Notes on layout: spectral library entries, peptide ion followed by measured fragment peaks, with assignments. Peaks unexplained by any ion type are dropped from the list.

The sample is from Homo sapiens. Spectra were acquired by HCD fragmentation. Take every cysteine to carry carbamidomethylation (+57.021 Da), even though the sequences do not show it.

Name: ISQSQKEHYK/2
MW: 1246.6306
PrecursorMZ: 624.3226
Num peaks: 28
101.07 28 immonium Q
110.07 4 immonium H
129.10 40 y1-H2O
130.09 15 y1-NH3
136.08 18 immonium Y
147.11 26 y1
173.13 8 a2
201.12 8 b2
216.10 18 internal SQ
310.18 40 y2
447.24 21 y3
515.26 21 y8-H2O(2+)
515.75 26 y8-NH3(2+)
524.27 40 y8(2+)
551.27 6 b9(2+)
559.27 8 y9-NH3(2+)
567.78 100 y9(2+)
576.28 14 y4
615.31 20 p-H2O(2+)
615.82 30 p-H2O(2+) isotope
704.37 19 y5
801.41 15 b7
832.43 17 y6
919.46 70 y7
938.47 24 b8
1030.50 8 y8-NH3
1047.53 15 y8
1134.56 19 y9
Posterior probability: 0.99

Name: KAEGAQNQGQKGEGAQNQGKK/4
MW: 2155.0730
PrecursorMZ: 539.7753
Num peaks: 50
101.07 56 immonium Q
129.07 10 internal GA
129.10 100 y1-H2O
147.11 20 y1
173.09 9 internal AE-CO
186.12 9 internal KG
200.14 10 b2
201.09 9 internal AE
243.11 14 internal QN
329.18 12 b3
332.23 18 y3
341.66 10 b7-NH3(2+)
343.19 11 y6-NH3(2+)
350.18 14 b7(2+)
415.73 16 y8(2+)
457.24 43 b5
460.29 10 y4
508.76 20 y10(2+)
535.52 50 p-NH3(4+)
535.77 86 p-NH3(4+) isotope
557.30 13 y5-NH3
572.80 15 y11(2+)
574.33 44 y5
585.30 34 b6
656.84 21 y13-NH3(2+)
663.82 11 b13(2+)
665.35 66 y13(2+)
676.67 14 y20(3+)
677.00 26 y20(3+) isotope
682.32 9 b7-NH3
683.82 9 b14-NH3(2+)
684.33 11 b14-NH3(2+) isotope
685.36 19 y6-NH3
692.33 18 b14(2+)
692.84 19 b14(2+) isotope
699.34 13 b7
702.39 23 y6
719.34 14 b15-NH3(2+)
720.87 29 y14-NH3(2+)
727.85 18 b15(2+)
729.37 9 y14(2+)
729.88 9 y14(2+) isotope
777.89 14 y15-NH3(2+)
786.40 23 y15(2+)
786.90 30 y15(2+) isotope
791.88 11 b16(2+)
830.45 15 y8
914.45 12 y18(2+)
1012.46 9 b10
1016.51 16 y10
Posterior probability: 0.99

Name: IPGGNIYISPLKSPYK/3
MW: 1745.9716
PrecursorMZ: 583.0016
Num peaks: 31
129.10 57 y1-H2O
130.09 25 y1-NH3
136.08 100 immonium Y
147.11 42 y1
173.13 11 internal IS-CO
183.15 19 a2
201.12 13 internal IS
211.14 18 b2
229.09 9 internal GGN
326.14 25 internal PGGN
407.23 19 y3
411.24 13 a5
416.75 38 y7(2+)
422.20 22 b5-NH3
426.27 12 internal SPLK
439.23 52 b5
460.27 26 y8(2+)
494.26 26 y4
545.30 88 y15(3+)
552.32 24 b6
602.29 44 internal PGGNIY
622.36 18 y5
698.36 15 b7-NH3
715.38 33 b7
735.44 12 y6
768.93 37 y14(2+)
817.45 65 y15(2+)
832.49 76 y7
919.53 73 y8
1032.61 27 y9
1195.67 31 y10
Posterior probability: 0.90